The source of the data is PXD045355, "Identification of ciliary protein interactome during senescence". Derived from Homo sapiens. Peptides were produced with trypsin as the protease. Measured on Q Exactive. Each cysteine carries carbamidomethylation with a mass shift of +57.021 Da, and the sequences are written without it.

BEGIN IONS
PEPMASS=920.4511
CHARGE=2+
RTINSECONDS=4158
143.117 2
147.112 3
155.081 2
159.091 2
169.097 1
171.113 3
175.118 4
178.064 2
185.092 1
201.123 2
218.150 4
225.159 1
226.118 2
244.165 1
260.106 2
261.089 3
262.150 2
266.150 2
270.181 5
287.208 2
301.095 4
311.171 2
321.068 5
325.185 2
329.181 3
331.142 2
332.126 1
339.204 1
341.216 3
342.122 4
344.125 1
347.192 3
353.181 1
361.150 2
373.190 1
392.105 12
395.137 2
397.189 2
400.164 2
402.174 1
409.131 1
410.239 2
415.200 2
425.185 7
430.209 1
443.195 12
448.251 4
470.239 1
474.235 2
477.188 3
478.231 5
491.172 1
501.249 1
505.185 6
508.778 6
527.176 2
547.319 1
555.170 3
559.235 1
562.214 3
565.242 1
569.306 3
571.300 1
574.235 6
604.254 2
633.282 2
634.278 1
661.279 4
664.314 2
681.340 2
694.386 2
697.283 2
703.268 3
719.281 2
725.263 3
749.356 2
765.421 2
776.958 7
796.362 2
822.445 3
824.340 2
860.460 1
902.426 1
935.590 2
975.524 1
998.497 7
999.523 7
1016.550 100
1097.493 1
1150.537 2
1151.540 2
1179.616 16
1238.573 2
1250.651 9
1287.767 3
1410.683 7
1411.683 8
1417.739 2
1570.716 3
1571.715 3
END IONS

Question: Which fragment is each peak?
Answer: y10 = 1016.550, y11 = 1179.616, CCA internal = 392.105, y12 = 1250.651, y13 M+1 = 1411.683, y13 = 1410.683, y10-NH3 = 999.523, y10^2 = 508.778, CC internal = 321.068, b3 = 270.181, y4 = 448.251, y1 = 175.118, b6 = 661.279, y14 M+1 = 1571.715, CCAY internal = 555.170, b2 = 171.113, PPGAFV internal = 569.306, y8 = 822.445, y14 = 1570.716, y2 = 262.150, a2 = 143.117, VC internal = 260.106, y6 = 694.386, a6 = 633.282, CAY internal = 395.137, y7 = 765.421, PG internal = 155.081, b7 = 824.340, PGA internal = 226.118, y5 = 547.319, b4 = 430.209, VCCA internal = 491.172, LVC internal = 373.190, PPGAF internal = 470.239

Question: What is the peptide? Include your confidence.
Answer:
1) GLVCCAYPPGAFVSVSR (99%)

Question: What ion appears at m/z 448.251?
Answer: m/z 448.251, ion y4, the last 4 residues (SVSR), charge 1+.

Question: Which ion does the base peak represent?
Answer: The identity of the m/z 1016.550 peak is y10: the last 10 residues (PPGAFVSVSR), charge 1+.